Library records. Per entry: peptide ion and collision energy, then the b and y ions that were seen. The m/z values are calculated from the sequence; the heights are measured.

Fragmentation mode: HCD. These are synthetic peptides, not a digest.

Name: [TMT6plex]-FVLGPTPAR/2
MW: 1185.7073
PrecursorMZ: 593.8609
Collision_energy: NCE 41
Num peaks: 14
175.1190 78 y1
246.1561 3 y2
343.2088 24 y3
377.2386 100 b1
444.2565 2 y4
476.3070 85 b2
541.3093 12 y5
589.3911 50 b3
598.3307 35 y6
646.4125 86 b4
711.4148 33 y7
743.4653 3 b5
810.4832 30 y8
844.5130 21 b6

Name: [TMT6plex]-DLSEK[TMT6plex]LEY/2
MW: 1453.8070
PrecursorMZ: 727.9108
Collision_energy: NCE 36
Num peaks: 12
345.1971 100 b1
458.2812 40 b2
516.3105 56 b5^2+
545.3132 40 b3
572.8525 48 b6^2+
637.3738 94 b7^2+
674.3558 56 b4
781.4657 36 y4
910.5083 18 y5
997.5403 30 y6
1031.6138 2 b5
1110.6244 35 y7

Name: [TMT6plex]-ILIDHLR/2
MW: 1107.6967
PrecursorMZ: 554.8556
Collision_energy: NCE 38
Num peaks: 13
175.1190 47 y1
288.2030 5 y2
343.2543 25 b1
411.2578 19 b5^2+
425.2619 100 y3
456.3383 19 b2
467.7998 4 b6^2+
540.2889 3 y4
569.4224 9 b3
653.3729 4 y5
684.4493 82 b4
766.4570 14 y6
821.5082 11 b5

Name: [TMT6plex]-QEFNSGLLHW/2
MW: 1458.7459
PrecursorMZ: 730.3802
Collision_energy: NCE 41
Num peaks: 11
205.0972 4 y1
342.1561 25 y2
358.2288 18 b1
455.2401 1 y3
487.2714 30 b2
634.3398 21 b3
748.3827 25 b4
835.4147 22 b5
892.4362 100 b6
1005.5203 44 b7
1118.6044 8 b8

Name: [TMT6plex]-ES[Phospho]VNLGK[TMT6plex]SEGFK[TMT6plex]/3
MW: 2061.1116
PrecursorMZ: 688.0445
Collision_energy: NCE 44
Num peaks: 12
359.2128 96 b1
376.2757 100 y1
523.3442 23 y2
577.3527 8 y6^2+
580.3656 60 y3
605.8635 14 y7^2+
662.4055 6 y8^2+
709.4082 21 y4
719.4269 9 y9^2+
739.3225 5 b4
796.4402 34 y5
1210.7196 4 y7

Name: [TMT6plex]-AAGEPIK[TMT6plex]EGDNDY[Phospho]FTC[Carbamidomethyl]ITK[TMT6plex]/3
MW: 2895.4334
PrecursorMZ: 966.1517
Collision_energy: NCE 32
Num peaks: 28
301.2073 23 b1
372.2444 17 b2
376.2757 51 y1
429.2659 4 b3
477.3234 33 y2
558.3085 45 b4
563.3552 26 b7^2+
590.4075 13 y3
627.8765 38 b8^2+
656.3873 11 b9^2+
713.9008 100 b10^2+
750.4381 16 y4
768.4453 9 b6
770.9222 15 b11^2+
828.4357 65 b12^2+
851.4858 17 y5
949.9505 9 b13^2+
998.5542 11 y6
1023.4847 6 b14^2+
1065.0050 9 y13^2+
1074.0085 5 b15^2+
1170.0734 19 y15^2+
1210.5659 4 b17^2+
1241.5839 15 y7
1263.1053 6 y17^2+
1298.6239 7 y18^2+
1470.6538 20 y9
1642.7021 9 y11

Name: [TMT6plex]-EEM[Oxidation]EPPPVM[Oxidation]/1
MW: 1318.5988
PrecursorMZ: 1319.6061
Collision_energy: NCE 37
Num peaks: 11
166.0532 10 y1
265.1216 6 y2
359.2128 43 b1
362.1744 23 y3
459.2272 82 y4
488.2554 100 b2
556.2800 58 y5
635.2908 25 b3
764.3334 52 b4
861.3862 27 b5
958.4389 3 b6

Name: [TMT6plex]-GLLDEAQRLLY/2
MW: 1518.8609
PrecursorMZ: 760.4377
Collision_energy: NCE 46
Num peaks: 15
182.0812 5 y1
287.1917 33 b1
295.1652 2 y2
400.2757 35 b2
513.3598 26 b3
556.8167 6 b8^2+
564.3504 4 y4
628.3867 100 b4
757.4293 67 b5
763.4461 13 y6
828.4664 27 b6
892.4887 27 y7
956.5250 13 b7
1007.5156 5 y8
1120.5997 4 y9

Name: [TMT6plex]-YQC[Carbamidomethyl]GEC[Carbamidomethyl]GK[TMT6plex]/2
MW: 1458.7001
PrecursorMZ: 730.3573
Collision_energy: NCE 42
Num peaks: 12
376.2757 34 y1
393.2336 100 b1
433.2972 45 y2
521.2921 64 b2
593.3278 73 y3
681.3228 16 b3
738.3442 17 b4
779.3919 61 y5
867.3868 38 b5
939.4225 50 y6
1027.4175 15 b6
1067.4811 28 y7